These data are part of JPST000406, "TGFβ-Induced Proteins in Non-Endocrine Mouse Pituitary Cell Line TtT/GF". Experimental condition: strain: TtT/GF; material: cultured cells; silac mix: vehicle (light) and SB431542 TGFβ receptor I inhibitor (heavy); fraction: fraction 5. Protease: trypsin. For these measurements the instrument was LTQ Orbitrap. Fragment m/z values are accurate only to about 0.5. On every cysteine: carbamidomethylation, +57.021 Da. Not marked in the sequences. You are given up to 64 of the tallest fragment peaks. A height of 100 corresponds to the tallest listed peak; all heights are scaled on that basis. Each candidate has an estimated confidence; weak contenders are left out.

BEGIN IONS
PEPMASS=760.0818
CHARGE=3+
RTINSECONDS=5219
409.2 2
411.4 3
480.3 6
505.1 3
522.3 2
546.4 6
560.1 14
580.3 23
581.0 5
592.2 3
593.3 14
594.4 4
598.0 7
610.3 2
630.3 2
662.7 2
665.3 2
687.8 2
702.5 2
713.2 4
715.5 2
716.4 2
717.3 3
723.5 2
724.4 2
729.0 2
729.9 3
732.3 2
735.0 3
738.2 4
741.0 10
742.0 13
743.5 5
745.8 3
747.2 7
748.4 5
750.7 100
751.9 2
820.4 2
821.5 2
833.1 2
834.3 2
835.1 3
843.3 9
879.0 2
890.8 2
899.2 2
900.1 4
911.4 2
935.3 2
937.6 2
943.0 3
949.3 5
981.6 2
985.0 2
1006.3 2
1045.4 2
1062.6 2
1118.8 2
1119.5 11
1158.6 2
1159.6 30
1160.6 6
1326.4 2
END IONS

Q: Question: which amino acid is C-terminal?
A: R = arginine.

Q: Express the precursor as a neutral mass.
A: Neutral mass = 3 × (m/z − 1.00728) = 2277.224 Da.

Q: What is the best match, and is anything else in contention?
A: SK[Label:13C(6)]GDQPLCNIPIENILAVER[Label:13C(6)] (very high)

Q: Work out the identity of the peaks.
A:
mz,ion
409.2,y3
480.3,y4
522.3,b5
560.1,b10^2+
580.3,y10^2+
593.3,y5
594.4,y5 iso1
729.9,b13^2+
732.3,b7
820.4,y7
843.3,b15^2+
879.0,y15^2+
900.1,b16^2+
943.0,y16^2+
985.0,b18^2+
1062.6,y9
1119.5,b10
1159.6,y10
1160.6,y10 iso1

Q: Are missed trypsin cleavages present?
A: Zero missed sites.

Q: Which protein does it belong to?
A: Ras GTPase-activating protein 3 (Rasa3, Q60790), residues 615 to 634.